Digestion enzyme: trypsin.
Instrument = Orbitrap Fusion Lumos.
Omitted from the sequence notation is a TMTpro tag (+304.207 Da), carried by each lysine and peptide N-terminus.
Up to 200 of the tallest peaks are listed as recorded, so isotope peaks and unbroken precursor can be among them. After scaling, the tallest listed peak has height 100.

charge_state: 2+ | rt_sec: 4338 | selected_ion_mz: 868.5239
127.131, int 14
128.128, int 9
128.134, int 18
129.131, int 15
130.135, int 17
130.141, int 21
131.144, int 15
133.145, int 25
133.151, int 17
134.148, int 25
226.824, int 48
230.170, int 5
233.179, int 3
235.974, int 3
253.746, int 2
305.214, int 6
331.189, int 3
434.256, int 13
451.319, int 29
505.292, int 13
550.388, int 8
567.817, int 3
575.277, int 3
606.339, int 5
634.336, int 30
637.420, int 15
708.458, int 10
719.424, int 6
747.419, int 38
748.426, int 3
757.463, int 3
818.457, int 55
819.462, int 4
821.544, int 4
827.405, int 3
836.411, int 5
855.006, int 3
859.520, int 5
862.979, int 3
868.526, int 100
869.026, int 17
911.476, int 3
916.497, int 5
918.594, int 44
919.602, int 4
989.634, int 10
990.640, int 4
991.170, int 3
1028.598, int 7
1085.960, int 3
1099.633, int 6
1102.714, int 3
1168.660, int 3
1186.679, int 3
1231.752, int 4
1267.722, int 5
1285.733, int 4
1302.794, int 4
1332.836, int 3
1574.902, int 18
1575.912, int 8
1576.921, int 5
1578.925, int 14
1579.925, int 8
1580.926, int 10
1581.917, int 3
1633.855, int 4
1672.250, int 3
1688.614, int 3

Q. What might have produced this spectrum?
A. EAELAPLASVK (near certain)

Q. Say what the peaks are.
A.
868.526,precursor^2
818.457,b5
918.594,y6
747.419,b4
634.336,b3
451.319,y1
134.148,reporter
133.145,reporter
130.141,reporter
128.134,reporter
869.026,precursor^2 iso1
130.135,reporter
133.151,reporter
129.131,reporter
131.144,reporter
637.420,y3
127.131,reporter
434.256,b1
505.292,b2
708.458,y4
989.634,y7
128.128,reporter
550.388,y2
1028.598,b7
1099.633,b8
719.424,a4
305.214,intact tag
606.339,a3
859.520,precursor-H2O^2
1267.722,b10-H2O
919.602,y6 iso1
1285.733,b10
821.544,y5
990.640,y7 iso1
819.462,b5 iso1
1231.752,y9
1302.794,y10
748.426,b4 iso1
1168.660,b9-H2O
1102.714,y8

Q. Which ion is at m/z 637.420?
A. The peak at m/z 637.420 comes from y3, that is, the last 3 residues (SVK), charge 1+.

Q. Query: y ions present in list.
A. y1, y2, y3, y4, y5, y6, y7, y8, y9 and y10.

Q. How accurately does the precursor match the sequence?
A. With a calculated m/z of 868.5261, the error comes to -2.6 ppm.

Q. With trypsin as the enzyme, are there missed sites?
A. There are none.